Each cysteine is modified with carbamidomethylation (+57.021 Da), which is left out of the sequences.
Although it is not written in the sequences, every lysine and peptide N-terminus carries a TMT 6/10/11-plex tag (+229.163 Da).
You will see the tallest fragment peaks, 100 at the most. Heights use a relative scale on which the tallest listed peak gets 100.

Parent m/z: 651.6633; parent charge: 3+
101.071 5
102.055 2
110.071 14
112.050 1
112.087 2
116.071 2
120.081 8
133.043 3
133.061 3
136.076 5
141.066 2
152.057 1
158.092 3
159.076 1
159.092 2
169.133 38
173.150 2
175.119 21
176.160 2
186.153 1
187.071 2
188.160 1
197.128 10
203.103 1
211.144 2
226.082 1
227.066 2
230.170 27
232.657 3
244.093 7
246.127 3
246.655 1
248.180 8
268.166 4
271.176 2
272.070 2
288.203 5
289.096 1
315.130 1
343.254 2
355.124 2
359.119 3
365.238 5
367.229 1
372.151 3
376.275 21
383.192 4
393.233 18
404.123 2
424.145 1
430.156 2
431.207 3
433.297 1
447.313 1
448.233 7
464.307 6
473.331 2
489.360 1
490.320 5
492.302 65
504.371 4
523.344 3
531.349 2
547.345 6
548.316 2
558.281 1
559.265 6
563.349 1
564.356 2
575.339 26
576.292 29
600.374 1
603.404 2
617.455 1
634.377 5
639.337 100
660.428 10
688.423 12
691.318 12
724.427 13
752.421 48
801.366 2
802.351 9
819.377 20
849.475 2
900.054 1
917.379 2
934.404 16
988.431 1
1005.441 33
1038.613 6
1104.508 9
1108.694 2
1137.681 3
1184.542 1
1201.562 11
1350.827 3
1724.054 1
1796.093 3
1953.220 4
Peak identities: 175.12: y1, 288.20: y2, 448.23: y3, 576.29: y4, 691.32: y5, 819.38: y6, 934.40: y7, 1005.44: y8, 1104.51: y9, 1201.56: y10, 393.23: b1, 492.30: b2, 639.34: b3, 752.42: b4, 849.48: b5, 158.09: y1-NH3, 271.18: y2-NH3, 431.21: y3-NH3, 558.28: y4-H2O, 559.27: y4-NH3, 801.37: y6-H2O, 802.35: y6-NH3, 917.38: y7-NH3, 1184.54: y10-NH3, 575.34: b3-CH4SO, 688.42: b4-CH4SO, 365.24: a1, 464.31: a2, 724.43: a4, 159.08: int. AD-CO, 169.13: int. PV-CO, 187.07: int. AD, 197.13: int. PV, 211.14: int. LP, 244.09: int. DQ, 268.17: int. PVA, 289.10: int. QC, 315.13: int. ADQ, 359.12: int. DQD, 372.15: int. QDQ, 383.19: int. PVAD, 404.12: int. DQC, 430.16: int. ADQD, 101.07: imm Q, 112.09: imm R-NH3, 133.04: imm C(cam), 136.08: imm Y, 230.17: whole tag
First choice: YVM(ox)LPVADQDQCIR (confidence 99%)
PTMs: oxidation on M3
Chemical formula: C81[13C]4H138N21[15N]O26S2
Mass error: -0.9 ppm
Matched intensity: 79%
Cleavages seen: 13 of 13
Observed mass: 1951.968 Da
Order not fixed by the main ion series: none

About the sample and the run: Material from Homo sapiens was analysed. Proteins were digested with trypsin. For these measurements the instrument was Q Exactive HF-X. Processing: isotope clusters collapsed and converted to charge 1; other peaks left as measured.